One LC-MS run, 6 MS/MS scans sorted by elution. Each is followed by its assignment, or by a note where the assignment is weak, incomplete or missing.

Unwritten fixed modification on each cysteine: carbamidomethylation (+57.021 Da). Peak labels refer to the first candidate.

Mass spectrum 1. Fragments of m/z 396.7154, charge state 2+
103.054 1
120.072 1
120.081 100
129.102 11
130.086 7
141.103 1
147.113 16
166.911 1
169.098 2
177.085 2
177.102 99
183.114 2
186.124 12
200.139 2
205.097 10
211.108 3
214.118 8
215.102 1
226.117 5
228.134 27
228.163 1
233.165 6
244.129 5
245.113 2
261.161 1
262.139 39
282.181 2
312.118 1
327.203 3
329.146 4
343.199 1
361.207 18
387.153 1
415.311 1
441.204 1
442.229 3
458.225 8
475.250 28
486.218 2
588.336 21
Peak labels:
F immonium: 120.081
y1-H2O+: 129.102
y1-NH3+: 130.086
y1+: 147.113
a2+: 177.102
int. NV-CO: 186.124
int. IN-CO: 200.139
b2+: 205.097
int. NV: 214.118
int. VD: 215.102
int. IN: 228.134
int. FI-CO: 233.165
y2-H2O+: 244.129
y2-NH3+: 245.113
int. FI: 261.161
y2+: 262.139
int. INV: 327.203
int. NVD: 329.146
y3-H2O+: 343.199
y3+: 361.207
int. INVD: 442.229
y4-NH3+: 458.225
y4+: 475.250
y5+: 588.336
Suggested sequence: GFINVDK
ID confidence: 0.99

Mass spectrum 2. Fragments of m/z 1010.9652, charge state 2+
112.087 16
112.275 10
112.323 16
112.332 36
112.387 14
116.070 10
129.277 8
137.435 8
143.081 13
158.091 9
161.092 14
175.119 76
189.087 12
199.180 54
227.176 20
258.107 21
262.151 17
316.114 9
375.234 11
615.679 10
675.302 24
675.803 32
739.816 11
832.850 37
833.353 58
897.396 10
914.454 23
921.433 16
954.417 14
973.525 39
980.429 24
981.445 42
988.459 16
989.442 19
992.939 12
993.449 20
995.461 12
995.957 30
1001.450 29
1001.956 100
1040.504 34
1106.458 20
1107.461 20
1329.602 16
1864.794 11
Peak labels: none
Suggested sequence: not identified

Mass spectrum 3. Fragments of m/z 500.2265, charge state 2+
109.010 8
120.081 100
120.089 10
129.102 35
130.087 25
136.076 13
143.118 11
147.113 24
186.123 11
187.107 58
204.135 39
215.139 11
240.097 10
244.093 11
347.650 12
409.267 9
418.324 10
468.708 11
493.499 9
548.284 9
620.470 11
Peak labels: none
Suggested sequence: no peptide assigned

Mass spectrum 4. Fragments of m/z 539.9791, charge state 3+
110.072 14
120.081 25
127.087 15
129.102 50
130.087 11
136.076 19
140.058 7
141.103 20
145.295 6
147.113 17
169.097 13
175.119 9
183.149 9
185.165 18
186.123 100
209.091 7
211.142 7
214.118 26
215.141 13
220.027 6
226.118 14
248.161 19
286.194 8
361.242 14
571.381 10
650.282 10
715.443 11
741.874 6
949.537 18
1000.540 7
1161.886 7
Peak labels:
F immonium: 120.081
y1-H2O+: 129.102
y1-NH3+: 130.087
y1+: 147.113
int. PI-CO: 183.149
a2+: 186.123
int. PI: 211.142
b2+: 214.118
int. IT: 215.141
y2+: 248.161
y5++: 286.194
y3+: 361.242
y5+: 571.381
y9+: 949.537
Suggested sequence: NVVIDKSFGSPIITK
ID confidence: 0.99

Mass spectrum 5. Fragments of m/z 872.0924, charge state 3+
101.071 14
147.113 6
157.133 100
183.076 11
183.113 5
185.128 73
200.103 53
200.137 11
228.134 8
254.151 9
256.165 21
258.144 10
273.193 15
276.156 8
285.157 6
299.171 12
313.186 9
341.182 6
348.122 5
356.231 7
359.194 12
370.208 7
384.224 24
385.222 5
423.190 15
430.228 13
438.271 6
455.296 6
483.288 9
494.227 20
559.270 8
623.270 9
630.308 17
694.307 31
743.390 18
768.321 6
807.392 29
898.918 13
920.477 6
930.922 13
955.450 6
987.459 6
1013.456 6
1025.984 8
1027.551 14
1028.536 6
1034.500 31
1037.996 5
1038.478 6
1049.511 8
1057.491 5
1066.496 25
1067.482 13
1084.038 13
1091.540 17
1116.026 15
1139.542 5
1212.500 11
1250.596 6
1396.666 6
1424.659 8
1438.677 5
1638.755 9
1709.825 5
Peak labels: none
Suggested sequence: unassigned

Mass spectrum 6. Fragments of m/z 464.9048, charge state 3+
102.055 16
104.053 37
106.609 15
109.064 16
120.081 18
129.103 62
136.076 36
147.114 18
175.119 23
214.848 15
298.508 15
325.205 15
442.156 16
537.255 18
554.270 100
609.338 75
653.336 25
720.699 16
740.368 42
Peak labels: none
Suggested sequence: unassigned

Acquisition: Species listed for the study: Vibrio anguillarum and Elsinorevirus NO16. The study solves the cryo-EM structure of the non-tailed marine vibriophage NO16 and uses proteomics to identify the proteins in the virion. One run is the whole purified virion preparation. The other is a 60 kDa SDS-PAGE band excised to identify contaminants of the purification. Experimental condition: material: SDS-PAGE gel band (60 kDa) of purified phage preparation; extract: in-gel trypsin digestion. The proteins underwent trypsin digestion. Instrument used: Orbitrap Exploris 240. Fragmentation used: HCD.